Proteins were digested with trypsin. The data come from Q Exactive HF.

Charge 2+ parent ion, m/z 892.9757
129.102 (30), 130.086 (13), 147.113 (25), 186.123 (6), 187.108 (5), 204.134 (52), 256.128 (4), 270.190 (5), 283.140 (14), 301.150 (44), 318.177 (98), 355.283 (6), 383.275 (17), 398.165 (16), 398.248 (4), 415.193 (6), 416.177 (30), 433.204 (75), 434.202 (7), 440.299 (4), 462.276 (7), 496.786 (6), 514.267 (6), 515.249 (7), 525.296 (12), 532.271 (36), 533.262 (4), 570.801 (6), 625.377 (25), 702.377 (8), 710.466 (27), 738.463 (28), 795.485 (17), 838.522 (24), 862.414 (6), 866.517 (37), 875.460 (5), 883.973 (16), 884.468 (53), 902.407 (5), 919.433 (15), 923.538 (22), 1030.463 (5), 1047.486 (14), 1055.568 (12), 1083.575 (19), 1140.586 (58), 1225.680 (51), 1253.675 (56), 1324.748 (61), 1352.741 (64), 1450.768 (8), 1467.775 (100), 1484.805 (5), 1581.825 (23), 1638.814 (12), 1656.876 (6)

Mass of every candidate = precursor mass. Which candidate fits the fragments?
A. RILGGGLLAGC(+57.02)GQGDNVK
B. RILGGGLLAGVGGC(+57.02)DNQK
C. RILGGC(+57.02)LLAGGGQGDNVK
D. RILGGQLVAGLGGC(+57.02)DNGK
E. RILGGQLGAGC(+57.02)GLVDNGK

E, RILGGQLGAGC(+57.02)GLVDNGK. Matched ions (b and y): 7 for A, 5 for B, 7 for C, 14 for D and 26 for E.

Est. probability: 0.99
Marked peaks:
147.113 → y1
204.134 → y2
318.177 → y3
433.204 → y4
532.271 → y5
702.377 → y7
862.414 → y8
919.433 → y9
1047.486 → y11
270.190 → b2
383.275 → b3
440.299 → b4
625.377 → b6
738.463 → b7
795.485 → b8
866.517 → b9
923.538 → b10
462.276 → b10^2
1083.575 → b11
1140.586 → b12
570.801 → b12^2
1253.675 → b13
1352.741 → b14
1467.775 → b15
1581.825 → b16
1638.814 → b17
129.102 → y1-18
130.086 → y1-17
186.123 → y2-18
187.108 → y2-17
301.150 → y3-17
415.193 → y4-18
416.177 → y4-17
514.267 → y5-18
515.249 → y5-17
902.407 → y9-17
1030.463 → y11-17
1450.768 → b15-17
355.283 → a3
710.466 → a7
838.522 → a9
1225.680 → a13
1324.748 → a14
883.973 → precursor-18^2
884.468 → precursor-17^2